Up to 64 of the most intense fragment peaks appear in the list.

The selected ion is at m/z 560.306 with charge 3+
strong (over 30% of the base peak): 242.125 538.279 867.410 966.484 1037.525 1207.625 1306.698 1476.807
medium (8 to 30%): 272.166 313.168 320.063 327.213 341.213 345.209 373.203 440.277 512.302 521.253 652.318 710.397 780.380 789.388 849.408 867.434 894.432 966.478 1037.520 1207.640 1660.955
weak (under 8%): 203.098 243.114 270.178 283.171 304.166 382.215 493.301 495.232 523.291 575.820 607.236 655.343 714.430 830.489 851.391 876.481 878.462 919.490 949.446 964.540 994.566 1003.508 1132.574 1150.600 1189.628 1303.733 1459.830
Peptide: TTGLVGIAVSQNPHER
Conf.: 70%
Alternative assignments: TTGLVGLAVSQNPHER, 30%
Observed mass: 1677.896 Da
Assigned peaks, taking the likeliest candidate: y2 304.166; b4 373.203; y4-NH3 521.253; y4 538.279; y5 652.318; y13++ 710.397; y6 780.380; y7-H2O 849.408; y7 867.410; y8-NH3 949.446; y8 966.478; y9 1037.520; y10-H2O 1132.574; y10 1150.600; y11-H2O 1189.628; y11 1207.625; y12 1306.698; y14 1476.807

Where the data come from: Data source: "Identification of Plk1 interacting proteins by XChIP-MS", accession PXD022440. The analysed material came from Xenopus laevis. Sample details: material: chromatin immunoprecipitate from sperm nuclei replicated in egg extract; extract: formaldehyde cross-linked chromatin immunoprecipitation, in-gel tryptic digest. Protease used: trypsin. Source instrument: TripleTOF 4600.